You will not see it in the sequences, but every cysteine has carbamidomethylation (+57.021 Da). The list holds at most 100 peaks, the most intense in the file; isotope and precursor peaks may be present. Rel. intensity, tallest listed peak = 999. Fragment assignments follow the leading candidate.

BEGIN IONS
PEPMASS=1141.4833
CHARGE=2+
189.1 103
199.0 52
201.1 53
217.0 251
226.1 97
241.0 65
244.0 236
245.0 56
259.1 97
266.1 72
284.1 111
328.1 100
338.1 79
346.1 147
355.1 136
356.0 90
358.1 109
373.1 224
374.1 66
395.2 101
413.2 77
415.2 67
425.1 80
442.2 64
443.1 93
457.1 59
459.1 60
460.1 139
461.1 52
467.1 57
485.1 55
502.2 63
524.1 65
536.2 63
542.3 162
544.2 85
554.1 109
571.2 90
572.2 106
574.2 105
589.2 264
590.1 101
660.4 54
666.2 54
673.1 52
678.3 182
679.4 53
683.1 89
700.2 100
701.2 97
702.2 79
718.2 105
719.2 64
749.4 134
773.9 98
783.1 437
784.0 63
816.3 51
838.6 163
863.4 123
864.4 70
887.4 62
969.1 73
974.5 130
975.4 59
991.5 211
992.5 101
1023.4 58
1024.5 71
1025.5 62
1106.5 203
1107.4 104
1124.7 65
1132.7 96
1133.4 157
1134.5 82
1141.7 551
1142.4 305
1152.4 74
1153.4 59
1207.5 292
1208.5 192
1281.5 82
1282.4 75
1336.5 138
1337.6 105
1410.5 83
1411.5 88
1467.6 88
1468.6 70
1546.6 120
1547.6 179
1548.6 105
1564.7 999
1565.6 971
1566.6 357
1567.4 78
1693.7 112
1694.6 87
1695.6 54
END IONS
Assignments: [(1564.7, "y13"), (1565.6, "y13 isotope"), (783.1, "y13++"), (1207.5, "y10"), (589.2, "b5"), (217.0, "b2"), (991.5, "y8"), (1106.5, "y9"), (1208.5, "y10 isotope"), (678.3, "y5"), (1547.6, "y13-NH3"), (542.3, "y4"), (346.1, "b3"), (460.1, "b4"), (1336.5, "y11"), (749.4, "y6"), (974.5, "y8-NH3"), (863.4, "y7"), (1693.7, "y14"), (284.1, "y2"), (572.2, "b5-NH3"), (1337.6, "y11 isotope"), (718.2, "b6"), (1548.6, "y13-NH3 isotope"), (1107.4, "y9 isotope"), (189.1, "a2"), (992.5, "y8 isotope"), (395.2, "y3-H2O"), (590.1, "b5 isotope"), (700.2, "b6-H2O"), (328.1, "b3-H2O"), (773.9, "y13-H2O++"), (1132.7, "precursor-H2O++"), (443.1, "b4-NH3"), (571.2, "b5-H2O"), (1467.6, "y12"), (1694.6, "y14 isotope"), (413.2, "y3"), (969.1, "y16++"), (266.1, "y2-H2O"), (1024.5, "y17-H2O++"), (864.4, "y7 isotope"), (1468.6, "y12 isotope"), (442.2, "b4-H2O"), (719.2, "b6 isotope"), (975.4, "y8-NH3 isotope"), (660.4, "y5-H2O"), (679.4, "y5 isotope"), (199.0, "b2-H2O"), (461.1, "b4 isotope")]
Candidates, best first:
* SEENEEPMETDQNAK[Label:13C(6)15N(2)]EEEK[Label:13C(6)15N(2)] | 0.99
Chemical formula: C77[13C]12H140N20[15N]4O43S | Mass error: +0.4 ppm | Backbone bonds with an ion: 16 of 18 | Protein match: Heat shock 70 kDa protein 4 (HSPA4, P34932) | Residues: 503-521 | Neutral mass: 2280.952 Da | Order not fixed by the main ion series: S1-E2, E18-K19

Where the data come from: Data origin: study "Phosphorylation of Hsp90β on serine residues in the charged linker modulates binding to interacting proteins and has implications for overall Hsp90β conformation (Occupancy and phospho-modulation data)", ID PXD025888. Origin (species): Homo sapiens. MS/MS acquired on Orbitrap Fusion. MS2 resolution: low (0.5 m/z tolerance).